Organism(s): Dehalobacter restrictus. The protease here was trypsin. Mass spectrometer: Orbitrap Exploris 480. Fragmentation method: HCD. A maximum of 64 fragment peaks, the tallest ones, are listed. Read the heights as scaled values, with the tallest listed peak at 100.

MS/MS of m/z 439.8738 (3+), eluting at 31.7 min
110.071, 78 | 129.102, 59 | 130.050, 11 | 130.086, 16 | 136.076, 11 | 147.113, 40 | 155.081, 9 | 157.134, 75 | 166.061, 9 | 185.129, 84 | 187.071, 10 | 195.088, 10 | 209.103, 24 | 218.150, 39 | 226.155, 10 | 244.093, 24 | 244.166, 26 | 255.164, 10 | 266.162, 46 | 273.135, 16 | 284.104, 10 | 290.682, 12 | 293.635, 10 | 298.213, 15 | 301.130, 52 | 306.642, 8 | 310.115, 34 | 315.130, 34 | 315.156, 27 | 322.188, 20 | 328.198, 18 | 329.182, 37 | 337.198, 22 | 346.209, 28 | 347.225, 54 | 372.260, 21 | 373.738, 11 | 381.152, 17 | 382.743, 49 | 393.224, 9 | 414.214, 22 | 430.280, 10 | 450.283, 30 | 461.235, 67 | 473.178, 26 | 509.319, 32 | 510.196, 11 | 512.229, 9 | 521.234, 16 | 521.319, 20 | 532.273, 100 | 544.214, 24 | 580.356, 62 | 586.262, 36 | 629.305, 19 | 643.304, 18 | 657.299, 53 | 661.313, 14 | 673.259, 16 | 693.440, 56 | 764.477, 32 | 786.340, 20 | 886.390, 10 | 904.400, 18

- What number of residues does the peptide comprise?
  The peptide has 12 residues.

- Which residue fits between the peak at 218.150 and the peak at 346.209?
  gap=128.059; residue=glutamine (Q); residue mass=128.059

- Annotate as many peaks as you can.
  * 110.071 = H immonium
* 129.102 = y1-H2O
* 130.086 = y1-NH3
* 136.076 = Y immonium
* 147.113 = y1
* 218.150 = y2
* 244.093 = internal GDA
* 293.635 = b5²⁺
* 310.115 = internal HGD
* 315.130 = internal ADQ
* 328.198 = y3-H2O
* 329.182 = y3-NH3
* 346.209 = y3
* 381.152 = internal HGDA
* 414.214 = b3
* 461.235 = y4
* 473.178 = internal YHGD
* 512.229 = y10-H2O²⁺
* 521.234 = y10²⁺
* 532.273 = y5
* 586.262 = b5
* 629.305 = a6
* 643.304 = y6-H2O
* 657.299 = b6
* 661.313 = y6
* 786.340 = b7
* 886.390 = y9-H2O
* 904.400 = y9

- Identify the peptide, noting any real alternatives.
  IYHGDAEADQAK
Conf.: high, 99%
Competing matches: n/a
Apparently also in the isolation window: LALAHKPK/2 at m/z 439.28, with b2 185.129, y2 244.166, b3 298.213, y3 372.260, y4 509.319, y5 580.356, y6 693.440, y7 764.477